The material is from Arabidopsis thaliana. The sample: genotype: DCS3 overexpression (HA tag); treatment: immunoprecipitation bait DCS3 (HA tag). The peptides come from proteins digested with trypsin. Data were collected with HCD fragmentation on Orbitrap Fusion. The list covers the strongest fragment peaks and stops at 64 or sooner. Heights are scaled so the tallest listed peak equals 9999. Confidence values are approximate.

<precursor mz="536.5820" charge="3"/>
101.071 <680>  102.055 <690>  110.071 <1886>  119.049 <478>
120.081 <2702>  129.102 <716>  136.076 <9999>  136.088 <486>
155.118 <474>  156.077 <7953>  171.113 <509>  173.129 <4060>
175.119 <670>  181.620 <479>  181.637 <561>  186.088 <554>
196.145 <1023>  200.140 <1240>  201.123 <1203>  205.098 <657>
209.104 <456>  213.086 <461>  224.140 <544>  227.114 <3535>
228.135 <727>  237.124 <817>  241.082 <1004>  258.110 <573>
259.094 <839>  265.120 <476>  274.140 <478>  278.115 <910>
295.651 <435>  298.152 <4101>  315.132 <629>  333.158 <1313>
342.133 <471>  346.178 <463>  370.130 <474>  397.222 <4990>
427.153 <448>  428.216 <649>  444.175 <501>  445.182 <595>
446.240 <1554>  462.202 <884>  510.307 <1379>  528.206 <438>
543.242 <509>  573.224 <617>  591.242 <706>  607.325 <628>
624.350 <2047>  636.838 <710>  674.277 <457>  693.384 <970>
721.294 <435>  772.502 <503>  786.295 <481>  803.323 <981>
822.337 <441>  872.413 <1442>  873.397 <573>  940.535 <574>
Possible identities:
  FGQEEETYNIVAAH, probability 99%
Modified residues: none
Chemical formula: C71H102N18O25
Precursor mass error: -1.4 ppm
Cleavages seen: 10 of 13
Organism: Arabidopsis thaliana
Precursor neutral mass: 1606.724 Da
Peaks accounted for: 101.07 is immonium Q | 102.06 is immonium E | 110.07 is immonium H | 120.08 is immonium F | 136.08 is immonium Y | 156.08 is y1 | 171.11 is internal VA | 186.09 is internal GQ | 200.14 is internal NI-CO | 205.10 is b2 | 209.10 is y2-H2O | 227.11 is y2 | 228.14 is internal NI | 237.12 is internal TY-CO | 241.08 is internal EE-H2O | 258.11 is internal QE | 259.09 is internal EE | 265.12 is internal TY | 278.12 is internal YN | 298.15 is y3 | 315.13 is internal GQE | 333.16 is b3 | 397.22 is y4 | 444.18 is internal GQEE | 462.20 is b4 | 510.31 is y5 | 591.24 is b5 | 607.33 is y6-NH3 | 624.35 is y6 | 803.32 is b7-H2O